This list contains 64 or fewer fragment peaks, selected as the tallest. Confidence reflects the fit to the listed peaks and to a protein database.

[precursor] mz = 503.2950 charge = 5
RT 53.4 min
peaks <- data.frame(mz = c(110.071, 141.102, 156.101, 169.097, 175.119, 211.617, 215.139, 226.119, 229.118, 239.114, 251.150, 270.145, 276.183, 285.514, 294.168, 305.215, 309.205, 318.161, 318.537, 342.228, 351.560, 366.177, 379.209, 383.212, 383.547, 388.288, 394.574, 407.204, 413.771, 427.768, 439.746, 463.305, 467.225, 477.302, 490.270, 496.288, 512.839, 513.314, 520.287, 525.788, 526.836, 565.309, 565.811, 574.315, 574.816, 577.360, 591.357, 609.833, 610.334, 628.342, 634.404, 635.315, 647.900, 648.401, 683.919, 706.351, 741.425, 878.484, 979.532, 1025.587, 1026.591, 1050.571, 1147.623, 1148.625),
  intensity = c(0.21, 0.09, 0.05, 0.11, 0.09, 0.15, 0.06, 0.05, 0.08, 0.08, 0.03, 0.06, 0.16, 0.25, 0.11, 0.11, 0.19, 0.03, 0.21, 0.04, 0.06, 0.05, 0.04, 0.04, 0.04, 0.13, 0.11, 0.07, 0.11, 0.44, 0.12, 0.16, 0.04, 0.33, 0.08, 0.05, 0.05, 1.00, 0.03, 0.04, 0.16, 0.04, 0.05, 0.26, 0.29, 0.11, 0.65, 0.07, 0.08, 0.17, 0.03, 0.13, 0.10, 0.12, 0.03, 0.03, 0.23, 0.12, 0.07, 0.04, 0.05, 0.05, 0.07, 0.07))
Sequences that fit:
1. RHQK[+304.2071]VVEIAPATHLDPQLR, probability 99%
Molecular formula: C105[13C]7H187N33[15N]2O30
Monoisotopic mass: 2511.4359 Da
Error: +1.1 ppm
Bond coverage: 15 of 18
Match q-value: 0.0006
Observed mass: 2511.439 Da
Peak identities: Imm-H at 110.071, internal AP-28 at 141.102, internal AP at 169.097, y1 at 175.119, b3^2 at 211.617, internal PQ at 226.119, internal VE at 229.118, internal TH at 239.114, internal HL at 251.150, internal PAT at 270.145, b4^3 at 285.514, b2 at 294.168, cleaved tag at 305.215, b5^3 at 318.537, b6^3 at 351.560, internal HLD at 366.177, y10^3 at 383.212, y10^3+i at 383.547, b7^3 at 394.574, internal PATH at 407.204, b4^2 at 427.768, y7^2 at 439.746, internal THLD at 467.225, b5^2 at 477.302, y8^2 at 490.270, y4-17 at 496.288, y4 at 513.314, internal PATHL at 520.287, y9^2 at 525.788, b6^2 at 526.836, y10-18^2 at 565.309, y10-18^2+i at 565.811, y10^2 at 574.315, y10^2+i at 574.816, b7^2 at 591.357, y11^2 at 609.833, y5-18 at 610.334, y5 at 628.342, internal PATHLD at 635.315, b8^2 at 647.900, b8^2+i at 648.401, y6 at 741.425, y7 at 878.484, y8 at 979.532, y9 at 1050.571, y10 at 1147.623, y10+i at 1148.625

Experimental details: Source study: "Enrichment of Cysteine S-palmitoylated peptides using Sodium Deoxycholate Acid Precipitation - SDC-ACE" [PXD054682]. Species in the dataset: Acyrthosiphon pisum and Mus musculus. Sample details: material: tissue membrane protein fraction (pooled TMT mix of six tissues); tmt channels: kidney, heart, brain, liver, brown adipose tissue, white adipose tissue (2 replicates each), tissue mixture; extract: SDC-ACE enriched de-palmitoylated peptides; method: TMTpro labelling, high pH RP fractionation, Orbitrap Exploris 480, HCD; fraction: high pH fraction 04. Peptides were generated by digestion with trypsin. Fragmentation method: HCD.